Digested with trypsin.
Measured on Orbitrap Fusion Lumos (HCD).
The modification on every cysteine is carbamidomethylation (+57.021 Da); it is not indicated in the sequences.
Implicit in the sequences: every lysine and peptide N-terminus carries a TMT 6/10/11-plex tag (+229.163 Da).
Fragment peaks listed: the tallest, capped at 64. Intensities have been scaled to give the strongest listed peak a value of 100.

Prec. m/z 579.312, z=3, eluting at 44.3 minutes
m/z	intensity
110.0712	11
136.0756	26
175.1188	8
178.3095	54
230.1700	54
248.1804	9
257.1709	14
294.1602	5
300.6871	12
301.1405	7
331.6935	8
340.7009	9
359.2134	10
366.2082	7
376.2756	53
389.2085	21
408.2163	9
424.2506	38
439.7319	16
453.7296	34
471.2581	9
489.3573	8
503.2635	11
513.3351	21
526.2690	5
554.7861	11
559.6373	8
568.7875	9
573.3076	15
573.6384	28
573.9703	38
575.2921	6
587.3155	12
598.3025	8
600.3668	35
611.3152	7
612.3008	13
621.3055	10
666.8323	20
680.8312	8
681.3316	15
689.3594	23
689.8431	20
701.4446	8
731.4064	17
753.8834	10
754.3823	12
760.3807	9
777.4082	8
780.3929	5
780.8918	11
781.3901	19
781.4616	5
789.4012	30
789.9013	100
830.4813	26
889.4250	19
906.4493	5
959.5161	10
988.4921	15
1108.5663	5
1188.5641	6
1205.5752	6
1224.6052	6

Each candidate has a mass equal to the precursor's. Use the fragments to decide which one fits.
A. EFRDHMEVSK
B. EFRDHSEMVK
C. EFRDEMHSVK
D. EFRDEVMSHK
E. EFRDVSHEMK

It's D: EFRDEVMSHK. b and y ions that find a matching peak: 8 for A, 8 for B, 11 for C, 20 for D and 8 for E.

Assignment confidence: 99%
Labelled peaks: 110.0712 [imm H]; 230.1700 [cleaved tag]; 257.1709 [y2^2]; 300.6871 [y3^2]; 331.6935 [b3^2]; 359.2134 [b1]; 366.2082 [y4^2]; 376.2756 [y1]; 389.2085 [b4^2]; 453.7296 [b5^2]; 471.2581 [y6-H2O^2]; 503.2635 [b6^2]; 513.3351 [y2]; 568.7875 [b7^2]; 573.3076 [precursor-H2O^3]; 573.6384 [precursor-NH3^3]; 573.9703 [precursor-NH3^3 iso1]; 600.3668 [y3]; 612.3008 [b8^2]; 680.8312 [b9^2]; 689.3594 [y9^2]; 731.4064 [y4]; 760.3807 [b4-NH3]; 777.4082 [b4]; 830.4813 [y5]; 889.4250 [b5-NH3]; 906.4493 [b5]; 959.5161 [y6]; 988.4921 [b6-NH3]; 1205.5752 [b8-H2O]